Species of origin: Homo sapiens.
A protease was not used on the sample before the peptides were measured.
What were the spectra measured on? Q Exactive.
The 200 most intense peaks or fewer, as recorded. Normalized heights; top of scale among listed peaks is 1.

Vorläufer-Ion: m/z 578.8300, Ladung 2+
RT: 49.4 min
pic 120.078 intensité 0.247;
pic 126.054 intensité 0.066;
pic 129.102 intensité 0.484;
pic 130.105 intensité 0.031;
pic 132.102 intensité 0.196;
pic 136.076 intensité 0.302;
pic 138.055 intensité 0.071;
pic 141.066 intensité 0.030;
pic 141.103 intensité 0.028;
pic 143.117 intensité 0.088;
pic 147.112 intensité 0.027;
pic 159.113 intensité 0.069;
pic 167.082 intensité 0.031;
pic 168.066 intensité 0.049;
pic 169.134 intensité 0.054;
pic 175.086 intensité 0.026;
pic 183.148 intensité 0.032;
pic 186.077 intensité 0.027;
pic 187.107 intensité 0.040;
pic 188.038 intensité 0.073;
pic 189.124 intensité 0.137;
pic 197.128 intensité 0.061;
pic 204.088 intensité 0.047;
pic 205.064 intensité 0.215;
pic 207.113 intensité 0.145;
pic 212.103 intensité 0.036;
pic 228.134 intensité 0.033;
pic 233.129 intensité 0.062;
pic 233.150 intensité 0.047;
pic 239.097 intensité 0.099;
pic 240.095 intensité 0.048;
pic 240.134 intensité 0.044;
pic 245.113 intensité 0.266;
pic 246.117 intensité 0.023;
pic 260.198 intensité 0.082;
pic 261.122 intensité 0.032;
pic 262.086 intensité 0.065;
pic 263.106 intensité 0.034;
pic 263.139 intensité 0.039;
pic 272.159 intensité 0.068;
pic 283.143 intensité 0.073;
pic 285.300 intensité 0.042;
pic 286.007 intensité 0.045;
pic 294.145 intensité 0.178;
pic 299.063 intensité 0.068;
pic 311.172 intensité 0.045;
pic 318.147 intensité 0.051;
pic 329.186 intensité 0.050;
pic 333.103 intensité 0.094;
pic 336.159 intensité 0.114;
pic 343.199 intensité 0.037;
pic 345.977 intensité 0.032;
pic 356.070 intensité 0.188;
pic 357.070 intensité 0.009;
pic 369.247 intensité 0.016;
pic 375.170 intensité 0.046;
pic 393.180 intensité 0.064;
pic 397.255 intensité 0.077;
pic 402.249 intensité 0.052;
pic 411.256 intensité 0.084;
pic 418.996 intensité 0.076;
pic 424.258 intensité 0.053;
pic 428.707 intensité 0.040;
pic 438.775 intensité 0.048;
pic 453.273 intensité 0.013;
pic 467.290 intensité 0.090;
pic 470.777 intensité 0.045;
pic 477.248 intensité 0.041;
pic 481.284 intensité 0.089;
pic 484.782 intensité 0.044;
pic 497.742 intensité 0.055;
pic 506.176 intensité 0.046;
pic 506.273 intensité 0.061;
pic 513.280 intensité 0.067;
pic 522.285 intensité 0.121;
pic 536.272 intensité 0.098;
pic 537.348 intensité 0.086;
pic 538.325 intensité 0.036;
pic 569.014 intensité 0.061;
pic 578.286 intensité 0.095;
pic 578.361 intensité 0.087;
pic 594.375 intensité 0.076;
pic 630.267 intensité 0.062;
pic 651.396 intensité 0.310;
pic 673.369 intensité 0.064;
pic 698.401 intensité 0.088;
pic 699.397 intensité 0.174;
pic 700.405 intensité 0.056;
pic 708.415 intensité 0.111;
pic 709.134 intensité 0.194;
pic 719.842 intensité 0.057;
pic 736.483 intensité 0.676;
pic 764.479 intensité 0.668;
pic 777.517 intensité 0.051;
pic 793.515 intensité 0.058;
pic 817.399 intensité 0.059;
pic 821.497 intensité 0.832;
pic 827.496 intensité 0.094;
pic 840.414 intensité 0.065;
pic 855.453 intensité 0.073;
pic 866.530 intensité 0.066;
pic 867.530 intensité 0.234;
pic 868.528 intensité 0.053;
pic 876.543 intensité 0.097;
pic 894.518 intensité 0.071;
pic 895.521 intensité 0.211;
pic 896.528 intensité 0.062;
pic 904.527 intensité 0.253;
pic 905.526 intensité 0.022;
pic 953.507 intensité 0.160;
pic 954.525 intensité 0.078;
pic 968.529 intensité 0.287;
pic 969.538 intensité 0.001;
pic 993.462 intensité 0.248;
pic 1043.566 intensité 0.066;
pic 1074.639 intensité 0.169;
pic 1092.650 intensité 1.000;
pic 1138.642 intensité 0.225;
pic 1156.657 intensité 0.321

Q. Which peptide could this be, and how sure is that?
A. LPRGLGGIGM[Oxidation]GL - firm

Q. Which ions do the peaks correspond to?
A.
y_1: 132.10
a_2: 183.15
y_2: 189.12
internal GLG: 228.13
internal GM[Oxidation]G: 262.09
y_3-CH4SO: 272.16
y_3-H2O: 318.15
y_3: 336.16
y_4-H2O: 375.17
y_4: 393.18
b_9-H2O^2: 402.25
b_9^2: 411.26
y_5: 506.27
b_11^2: 513.28
y_11^2: 522.29
b_5: 537.35
b_6: 594.38
b_7: 651.40
a_8: 736.48
b_8: 764.48
b_9: 821.50
b_10: 968.53
b_10 13C: 969.54
y_11: 1043.57
p: 1156.66

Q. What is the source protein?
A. Myelin expression factor 2 (MYEF2, Q9P2K5), residues 327 to 338.